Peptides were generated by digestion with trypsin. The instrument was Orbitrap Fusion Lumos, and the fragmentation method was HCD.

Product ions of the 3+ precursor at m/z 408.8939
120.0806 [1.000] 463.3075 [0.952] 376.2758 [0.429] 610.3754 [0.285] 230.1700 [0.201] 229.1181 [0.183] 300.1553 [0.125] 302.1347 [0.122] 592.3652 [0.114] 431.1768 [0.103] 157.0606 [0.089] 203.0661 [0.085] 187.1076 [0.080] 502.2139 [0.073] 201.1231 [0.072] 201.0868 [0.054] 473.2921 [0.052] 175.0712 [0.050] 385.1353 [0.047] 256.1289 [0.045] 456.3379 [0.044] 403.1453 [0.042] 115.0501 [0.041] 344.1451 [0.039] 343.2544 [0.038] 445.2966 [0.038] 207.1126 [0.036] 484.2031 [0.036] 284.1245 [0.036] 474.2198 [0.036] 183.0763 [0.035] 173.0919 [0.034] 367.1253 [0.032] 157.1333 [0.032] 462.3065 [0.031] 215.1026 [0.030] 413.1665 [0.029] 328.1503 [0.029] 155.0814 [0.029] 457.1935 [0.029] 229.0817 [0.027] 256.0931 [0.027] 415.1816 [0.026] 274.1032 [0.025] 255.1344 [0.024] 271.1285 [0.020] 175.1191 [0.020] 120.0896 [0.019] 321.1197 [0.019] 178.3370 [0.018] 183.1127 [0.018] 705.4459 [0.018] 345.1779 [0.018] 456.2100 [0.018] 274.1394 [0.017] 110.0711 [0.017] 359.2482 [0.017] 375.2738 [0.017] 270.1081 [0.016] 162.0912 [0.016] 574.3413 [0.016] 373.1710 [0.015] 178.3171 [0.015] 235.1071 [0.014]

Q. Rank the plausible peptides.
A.
- SDVEAIFSK[TMT6plex], probability 0.99

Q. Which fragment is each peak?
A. 120.0806 = F immonium, 173.0919 = int(EA-28), 175.0712 = a2, 183.0763 = int(EA-18), 187.1076 = int(DV-28), 201.0868 = int(EA), 201.1231 = int(VE-28), 203.0661 = b2, 207.1126 = int(FS-28), 215.1026 = int(DV), 229.1181 = int(VE), 230.1700 = cleaved tag, 235.1071 = int(FS), 274.1394 = a3, 284.1245 = b3-18, 300.1553 = int(VEA), 302.1347 = b3, 344.1451 = int(DVE), 359.2482 = y1-17, 376.2758 = y1, 413.1665 = b4-18, 415.1816 = int(DVEA), 431.1768 = b4, 445.2966 = y2-18, 463.3075 = y2, 474.2198 = a5, 484.2031 = b5-18, 502.2139 = b5, 592.3652 = y3-18, 610.3754 = y3, 705.4459 = y4-18

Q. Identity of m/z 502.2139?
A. The ion b5 gives the peak at m/z 502.2139; it corresponds to the first 5 residues (SDVEA), charge 1+.

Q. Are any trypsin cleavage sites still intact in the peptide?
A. Count: 0.

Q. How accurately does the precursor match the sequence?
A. Error -0.2 ppm vs. calculated m/z 408.8940.